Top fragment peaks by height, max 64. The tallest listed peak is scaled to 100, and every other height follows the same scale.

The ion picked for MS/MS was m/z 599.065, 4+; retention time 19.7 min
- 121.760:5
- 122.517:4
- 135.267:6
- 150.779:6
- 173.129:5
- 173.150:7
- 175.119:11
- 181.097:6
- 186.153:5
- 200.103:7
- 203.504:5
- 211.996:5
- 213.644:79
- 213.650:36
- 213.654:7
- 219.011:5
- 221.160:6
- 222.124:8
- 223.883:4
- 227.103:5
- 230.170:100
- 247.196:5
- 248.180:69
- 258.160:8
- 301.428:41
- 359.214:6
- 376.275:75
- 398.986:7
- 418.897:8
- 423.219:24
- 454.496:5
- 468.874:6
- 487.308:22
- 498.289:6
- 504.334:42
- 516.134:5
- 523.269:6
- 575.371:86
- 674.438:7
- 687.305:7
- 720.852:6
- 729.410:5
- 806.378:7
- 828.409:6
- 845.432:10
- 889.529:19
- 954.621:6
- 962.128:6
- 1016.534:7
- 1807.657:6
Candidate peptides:
  (tmt)-ERNTDQASM(ox)PENTVAQK(tmt), probability 0.90
PTMs: a TMT 6/10/11-plex tag on the N-terminus, oxidation on M9 and a TMT 6/10/11-plex tag on K17 | Intensity explained: 49% | Protein: Myosin-10 (Myh10, Q61879) | Taxon: Mus musculus | Neutral mass: 2392.231 Da | Residues the ladder does not order: N3-D5, Q6-E11, N12-T13
Ions assigned: cleaved tag = 230.170 | b(2) 2+ = 258.160 | b(1) = 359.214 | y(1) = 376.275 | b(5) 2+ = 423.219 | y(2)-NH3 = 487.308 | b(2)-NH3 = 498.289 | y(2) = 504.334 | y(3) = 575.371 | y(4) = 674.438 | b(5)-NH3 = 828.409 | b(5) = 845.432 | y(6) = 889.529

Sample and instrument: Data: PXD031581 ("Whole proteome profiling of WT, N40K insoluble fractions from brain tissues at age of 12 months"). Species sampled: Mus musculus. Digestion enzyme: trypsin. The mass spectrometer used was Q Exactive HF, with HCD as the fragmentation method.